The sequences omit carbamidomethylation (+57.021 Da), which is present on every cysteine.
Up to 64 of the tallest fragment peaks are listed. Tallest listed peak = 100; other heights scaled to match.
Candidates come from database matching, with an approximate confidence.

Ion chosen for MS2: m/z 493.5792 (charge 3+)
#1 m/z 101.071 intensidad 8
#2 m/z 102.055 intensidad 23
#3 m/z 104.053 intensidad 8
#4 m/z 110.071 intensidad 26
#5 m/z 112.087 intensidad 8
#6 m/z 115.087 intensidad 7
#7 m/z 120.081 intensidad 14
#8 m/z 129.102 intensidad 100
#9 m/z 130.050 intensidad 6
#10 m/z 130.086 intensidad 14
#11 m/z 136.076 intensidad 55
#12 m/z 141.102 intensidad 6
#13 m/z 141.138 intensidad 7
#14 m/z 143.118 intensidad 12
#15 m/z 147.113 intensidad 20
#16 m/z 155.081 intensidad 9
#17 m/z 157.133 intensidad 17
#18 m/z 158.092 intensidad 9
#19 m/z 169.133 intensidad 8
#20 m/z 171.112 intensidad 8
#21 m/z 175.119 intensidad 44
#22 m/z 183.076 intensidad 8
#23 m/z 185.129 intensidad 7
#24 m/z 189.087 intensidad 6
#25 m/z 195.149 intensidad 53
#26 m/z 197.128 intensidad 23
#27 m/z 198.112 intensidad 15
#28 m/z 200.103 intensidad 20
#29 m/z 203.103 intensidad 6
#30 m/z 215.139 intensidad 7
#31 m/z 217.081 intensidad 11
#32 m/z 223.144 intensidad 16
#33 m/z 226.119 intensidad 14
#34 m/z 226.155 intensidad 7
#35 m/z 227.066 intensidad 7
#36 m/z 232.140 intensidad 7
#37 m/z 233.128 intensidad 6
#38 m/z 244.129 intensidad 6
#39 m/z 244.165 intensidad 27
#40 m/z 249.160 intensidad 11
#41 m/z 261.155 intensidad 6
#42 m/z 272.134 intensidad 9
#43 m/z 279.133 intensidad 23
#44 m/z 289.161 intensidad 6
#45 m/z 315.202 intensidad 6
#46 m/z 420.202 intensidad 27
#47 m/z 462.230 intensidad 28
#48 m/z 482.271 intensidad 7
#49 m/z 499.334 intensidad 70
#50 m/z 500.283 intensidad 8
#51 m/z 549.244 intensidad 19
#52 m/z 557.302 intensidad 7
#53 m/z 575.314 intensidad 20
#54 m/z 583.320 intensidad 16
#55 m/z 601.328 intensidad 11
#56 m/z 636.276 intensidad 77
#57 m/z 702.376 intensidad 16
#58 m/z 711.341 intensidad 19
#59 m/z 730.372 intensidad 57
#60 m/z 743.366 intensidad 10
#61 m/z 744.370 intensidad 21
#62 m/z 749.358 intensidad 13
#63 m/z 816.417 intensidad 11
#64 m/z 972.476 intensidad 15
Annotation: {"y1 +R": 175.119, "y2 +N": 289.161, "y3 +M": 420.202, "y4 +E": 549.244, "y5 +S": 636.276, "y6 +I": 749.358, "b3 +RTK[+114.0317]": 500.283, "b4 +T": 601.328, "b5 +E": 730.372, "y1-NH3": 158.092, "y2-NH3": 272.134, "b3-H2O": 482.271, "b4-H2O": 583.320, "a5": 702.376, "imm E": 102.055, "imm M": 104.053, "imm R-NH3": 112.087}
Call: RTK[+114.0317]TEISEMNR
Est. probability: 90%
Competing matches: n/a
Mods: glutarylation on K3
Chemical formula: C59H103N19O23S
Calculated mass: 1477.7195 Da
Precursor error: -2.5 ppm
Share of listed intensity explained: 31%
Cleavages seen: 8 of 10
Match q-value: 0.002
Taxon: Mus musculus

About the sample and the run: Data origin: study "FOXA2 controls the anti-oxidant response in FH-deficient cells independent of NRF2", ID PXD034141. Species: Mus musculus. Sample conditions: strain: Fh1-/- clone 1 cell line; material: cells; genotype: Fh1 knockout; time: 48 hours culture; extract: RIME immunoprecipitation, on-bead tryptic digest. Enzyme: trypsin. Setup: Q Exactive HF, HCD.